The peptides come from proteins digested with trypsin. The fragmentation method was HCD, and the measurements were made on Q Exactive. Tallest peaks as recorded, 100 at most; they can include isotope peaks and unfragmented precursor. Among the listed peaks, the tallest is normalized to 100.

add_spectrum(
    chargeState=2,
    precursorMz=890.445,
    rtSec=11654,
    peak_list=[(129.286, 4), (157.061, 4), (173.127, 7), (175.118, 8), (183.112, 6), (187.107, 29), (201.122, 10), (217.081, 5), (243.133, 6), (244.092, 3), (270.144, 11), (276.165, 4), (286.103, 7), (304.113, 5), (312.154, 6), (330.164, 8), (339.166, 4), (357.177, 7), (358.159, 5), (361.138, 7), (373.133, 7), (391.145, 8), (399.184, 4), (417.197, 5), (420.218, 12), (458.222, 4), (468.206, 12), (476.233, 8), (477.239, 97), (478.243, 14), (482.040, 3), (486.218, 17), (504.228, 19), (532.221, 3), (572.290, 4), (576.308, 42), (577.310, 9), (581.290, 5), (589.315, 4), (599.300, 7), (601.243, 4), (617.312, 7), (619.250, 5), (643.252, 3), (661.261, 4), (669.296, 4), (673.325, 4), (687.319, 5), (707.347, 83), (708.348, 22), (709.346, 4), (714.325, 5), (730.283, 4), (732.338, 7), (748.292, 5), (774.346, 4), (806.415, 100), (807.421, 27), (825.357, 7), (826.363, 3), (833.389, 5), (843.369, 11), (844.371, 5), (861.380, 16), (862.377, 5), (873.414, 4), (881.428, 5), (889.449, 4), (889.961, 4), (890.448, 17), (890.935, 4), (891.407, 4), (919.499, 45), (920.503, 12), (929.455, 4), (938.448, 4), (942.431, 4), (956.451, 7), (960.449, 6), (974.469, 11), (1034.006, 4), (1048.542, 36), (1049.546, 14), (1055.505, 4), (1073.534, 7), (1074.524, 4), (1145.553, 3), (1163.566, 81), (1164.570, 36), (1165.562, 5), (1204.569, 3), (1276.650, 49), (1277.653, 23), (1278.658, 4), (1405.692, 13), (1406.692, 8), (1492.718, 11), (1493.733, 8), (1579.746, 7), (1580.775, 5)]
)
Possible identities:
1. LSSSELDEIVMVGGSTR | 0.99
Mods: none | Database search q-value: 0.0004 | Residues the ladder does not order: L1-S2, G14-S15
Interpreted peaks: 175.118 [y1] | 276.165 [y2] | 420.218 [y4] | 477.239 [y5] | 576.308 [y6] | 707.347 [y7] | 806.415 [y8] | 919.499 [y9] | 1048.542 [y10] | 1163.566 [y11] | 1276.650 [y12] | 1405.692 [y13] | 1492.718 [y14] | 1579.746 [y15] | 201.122 [b2] | 504.228 [b5] | 617.312 [b6] | 732.338 [b7] | 861.380 [b8] | 974.469 [b9] | 1073.534 [b10] | 1204.569 [b11] | 1145.553 [y11-H2O] | 183.112 [b2-H2O] | 270.144 [b3-H2O] | 357.177 [b4-H2O] | 486.218 [b5-H2O] | 599.300 [b6-H2O] | 714.325 [b7-H2O] | 843.369 [b8-H2O] | 956.451 [b9-H2O] | 173.127 [a2] | 476.233 [a5] | 589.315 [a6] | 833.389 [a8] | 881.428 [prec-H2O^2] | 217.081 [int SE] | 243.133 [int EL] | 286.103 [int SSE-H2O] | 304.113 [int SSE] | 312.154 [int SEL-H2O] | 330.164 [int SEL] | 358.159 [int ELD] | 391.145 [int SSSE] | 417.197 [int SSEL] | 478.243 [y5 13C] | 577.310 [y6 13C] | 708.348 [y7 13C] | 709.346 [y7 13C2] | 807.421 [y8 13C] | 844.371 [b8-H2O 13C] | 862.377 [b8 13C] | 920.503 [y9 13C] | 1049.546 [y10 13C] | 1164.570 [y11 13C] | 1277.653 [y12 13C] | 1278.658 [y12 13C2] | 1406.692 [y13 13C] | 1493.733 [y14 13C]